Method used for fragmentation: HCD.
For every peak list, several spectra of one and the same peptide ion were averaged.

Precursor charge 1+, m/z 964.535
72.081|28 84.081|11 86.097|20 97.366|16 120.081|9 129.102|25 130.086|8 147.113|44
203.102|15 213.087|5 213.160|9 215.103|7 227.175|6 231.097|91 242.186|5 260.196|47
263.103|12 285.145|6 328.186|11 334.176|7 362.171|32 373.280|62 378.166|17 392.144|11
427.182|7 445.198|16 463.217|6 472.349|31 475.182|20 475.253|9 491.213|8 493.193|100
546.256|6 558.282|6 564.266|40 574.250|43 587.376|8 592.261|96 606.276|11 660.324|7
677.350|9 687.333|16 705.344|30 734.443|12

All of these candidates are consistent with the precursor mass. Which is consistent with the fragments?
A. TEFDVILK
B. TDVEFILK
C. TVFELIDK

Answer: A
Matched b and y ions stand at 11 for A, 6 for B and 1 for C.

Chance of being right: 99%
Fragment matches: 493.193 (b4), 592.261 (b5), 231.097 (b2), 373.280 (y3), 260.196 (y2), 147.113 (y1), 574.250 (b5-H2O), 564.266 (a5), 362.171 (internal FDV), 472.349 (y4), 705.344 (b6), 72.081 (imm V), 129.102 (y1-H2O), 475.182 (b4-H2O), 86.097 (imm L/I), 378.166 (b3), 687.333 (b6-H2O), 203.102 (a2), 263.103 (internal FD), 734.443 (y6), 84.081 (imm K-NH3), 328.186 (internal DVI), 392.144 (internal EFD), 120.081 (imm F), 475.253 (internal FDVI), 677.350 (a6), 213.160 (internal VI), 587.376 (y5), 491.213 (internal EFDV), 215.103 (internal DV), 227.175 (internal IL), 242.186 (y2-H2O)